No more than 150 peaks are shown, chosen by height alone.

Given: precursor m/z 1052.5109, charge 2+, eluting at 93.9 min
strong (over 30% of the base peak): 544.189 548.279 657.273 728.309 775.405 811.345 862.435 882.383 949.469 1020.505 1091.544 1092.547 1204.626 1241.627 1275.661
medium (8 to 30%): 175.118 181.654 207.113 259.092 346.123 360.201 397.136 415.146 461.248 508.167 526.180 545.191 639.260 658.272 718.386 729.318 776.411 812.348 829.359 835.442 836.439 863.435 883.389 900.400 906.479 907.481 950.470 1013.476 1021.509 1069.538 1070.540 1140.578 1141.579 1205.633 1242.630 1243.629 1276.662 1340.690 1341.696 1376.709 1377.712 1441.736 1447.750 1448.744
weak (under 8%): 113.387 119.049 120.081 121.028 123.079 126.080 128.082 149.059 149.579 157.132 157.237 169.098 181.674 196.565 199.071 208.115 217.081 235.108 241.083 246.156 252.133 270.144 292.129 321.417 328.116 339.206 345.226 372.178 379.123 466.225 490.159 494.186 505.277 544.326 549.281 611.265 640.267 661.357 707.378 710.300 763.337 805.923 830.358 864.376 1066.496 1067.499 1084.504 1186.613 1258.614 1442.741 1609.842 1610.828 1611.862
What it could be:
1) [-17.0265]-QSSEELATALAASSGGISTNAR (99%)
Chemical formula: C85H142N26O36; Theoretical neutral mass: 2103.0080 Da; Precursor error: -0.4 ppm; Matched intensity: 74%; Protein: HTH-type transcriptional regulator MmpR5 (mmpR5, I6Y8F7); Protein positions: 51-72
Annotation: 1020.505 y11, 1091.544 y12, 882.383 b9-H2O, 949.469 y10, 544.189 b5, 657.273 b6, 1204.626 y13, 811.345 b8-H2O, 728.309 b7, 548.279 y5, 862.435 y9, 1275.661 y14, 775.405 y8, 1092.547 y12 iso1, 1376.709 y15, 1021.509 y11 iso1, 1205.633 y13 iso1, 883.389 b9-H2O iso1, 1377.712 y15 iso1, 950.470 y10 iso1, 718.386 y7, 1447.750 y16, 829.359 b8, 415.146 b4, 1013.476 b10, 1276.662 y14 iso1, 397.136 b4-H2O, 346.123 int. SEE, 526.180 b5-H2O, 900.400 b9, 639.260 b6-H2O, 863.435 y9 iso1, 461.248 y4, 776.411 y8 iso1, 812.348 b8-H2O iso1, 545.191 b5 iso1, 175.118 y1, 360.201 y3, 1448.744 y16 iso1, 729.318 b7 iso1, 259.092 int. EE, 658.272 b6 iso1, 549.281 y5 iso1, 217.081 int. SE, 328.116 int. SEE-H2O, 661.357 y6, 246.156 y2, 1084.504 b11, 710.300 b7-H2O, 1066.496 b11-H2O, 199.071 b2, 830.358 b8 iso1, 372.178 int. EEL, 640.267 b6-H2O iso1, 1067.499 b11-H2O iso1, 1186.613 y13-H2O, 241.083 int. EE-H2O
Looks chimeric with: SFGSDPATVTAYAGAYAQGLR, 2+, precursor 1052.01. Ions: 235.108 b2, 292.129 b3, 345.226 y3, 494.186 b5, 835.442 y8, 906.479 y9, 1069.538 y10, 1140.578 y11, 1241.627 y12, 1340.690 y13, 1441.736 y14, 1609.842 y16

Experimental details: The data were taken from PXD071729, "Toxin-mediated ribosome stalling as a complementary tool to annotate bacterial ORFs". Taxonomy: Mycobacterium tuberculosis H37Rv. The protease here was trypsin. Note that the instrument was Orbitrap Eclipse.